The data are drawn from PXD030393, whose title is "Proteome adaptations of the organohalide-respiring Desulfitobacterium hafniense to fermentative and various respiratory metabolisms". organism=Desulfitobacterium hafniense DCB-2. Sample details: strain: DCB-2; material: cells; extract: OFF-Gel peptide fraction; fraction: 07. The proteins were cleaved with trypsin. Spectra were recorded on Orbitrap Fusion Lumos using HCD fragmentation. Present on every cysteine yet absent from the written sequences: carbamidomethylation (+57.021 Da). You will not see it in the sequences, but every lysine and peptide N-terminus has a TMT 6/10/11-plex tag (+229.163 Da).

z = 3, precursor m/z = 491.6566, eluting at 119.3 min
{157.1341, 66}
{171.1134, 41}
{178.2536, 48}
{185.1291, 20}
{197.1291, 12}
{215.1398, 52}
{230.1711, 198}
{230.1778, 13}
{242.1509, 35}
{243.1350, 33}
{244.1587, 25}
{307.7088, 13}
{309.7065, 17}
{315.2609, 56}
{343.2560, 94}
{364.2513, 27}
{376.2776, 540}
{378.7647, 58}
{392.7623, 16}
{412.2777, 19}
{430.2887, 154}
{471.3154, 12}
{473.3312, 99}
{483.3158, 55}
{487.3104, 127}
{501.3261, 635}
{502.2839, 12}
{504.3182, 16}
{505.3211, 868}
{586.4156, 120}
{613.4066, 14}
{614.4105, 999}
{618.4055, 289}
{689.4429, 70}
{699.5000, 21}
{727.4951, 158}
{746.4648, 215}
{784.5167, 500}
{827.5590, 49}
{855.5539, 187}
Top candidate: ISALLGALEK
Confidence: 99%
Explained intensity: 96%
Organism: Desulfitobacterium hafniense
Identified fragments: 157.13: internal-AL-CO, 171.11: internal-LG, 185.13: internal-AL, 215.14: internal-LE-CO, 230.17: intact tag, 242.15: internal-LGA, 243.14: internal-LE, 244.16: y2-H2O(2+), 309.71: y3(2+), 315.26: a1, 343.26: b1, 376.28: y1, 412.28: b2-H2O, 430.29: b2, 473.33: a3, 483.32: b3-H2O, 487.31: y2-H2O, 501.33: b3, 505.32: y2, 586.42: a4, 614.41: b4, 618.41: y3, 689.44: y4, 699.50: a5, 727.50: b5, 746.46: y5, 784.52: b6, 827.56: a7, 855.55: b7